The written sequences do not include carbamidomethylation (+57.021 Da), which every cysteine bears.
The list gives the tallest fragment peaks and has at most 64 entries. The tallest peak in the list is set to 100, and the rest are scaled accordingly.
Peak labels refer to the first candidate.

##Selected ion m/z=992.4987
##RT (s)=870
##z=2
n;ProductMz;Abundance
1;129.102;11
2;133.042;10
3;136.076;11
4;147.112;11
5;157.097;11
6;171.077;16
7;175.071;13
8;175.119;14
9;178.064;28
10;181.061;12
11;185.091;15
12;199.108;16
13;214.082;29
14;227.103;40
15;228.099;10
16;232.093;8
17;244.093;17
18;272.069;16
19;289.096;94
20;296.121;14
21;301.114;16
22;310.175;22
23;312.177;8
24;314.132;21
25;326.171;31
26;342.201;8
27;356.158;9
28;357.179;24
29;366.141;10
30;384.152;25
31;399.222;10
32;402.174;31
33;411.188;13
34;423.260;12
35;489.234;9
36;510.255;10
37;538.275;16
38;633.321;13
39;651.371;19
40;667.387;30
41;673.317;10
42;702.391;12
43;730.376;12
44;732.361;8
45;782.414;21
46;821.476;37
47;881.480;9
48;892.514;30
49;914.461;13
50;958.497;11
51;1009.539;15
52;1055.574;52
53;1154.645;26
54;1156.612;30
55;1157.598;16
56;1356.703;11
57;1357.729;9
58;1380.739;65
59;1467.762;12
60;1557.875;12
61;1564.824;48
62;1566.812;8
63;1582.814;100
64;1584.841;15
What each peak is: y1 175.12; y2 312.18; y5 667.39; y6 782.41; y7 881.48; y8 1009.54; y9 1156.61; y13 1582.81; b2 289.10; y12-H2O 1467.76; b2-NH3 272.07; a1 133.04; int. PES-H2O 296.12; int. PES 314.13
Possible identities:
  CQLPESIFQVDELLHR, near certain, 99%
Calculated monoisotopic mass: 1982.9884 Da; Mass error: -2.8 ppm; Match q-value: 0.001; Order not fixed by the main ion series: C1-Q2, P4-I7, E12-L14

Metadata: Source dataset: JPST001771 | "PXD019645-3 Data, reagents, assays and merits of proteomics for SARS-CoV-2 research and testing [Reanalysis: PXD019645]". Sample conditions: material: cells. enzyme=trypsin. Spectrometer: Orbitrap Fusion Lumos.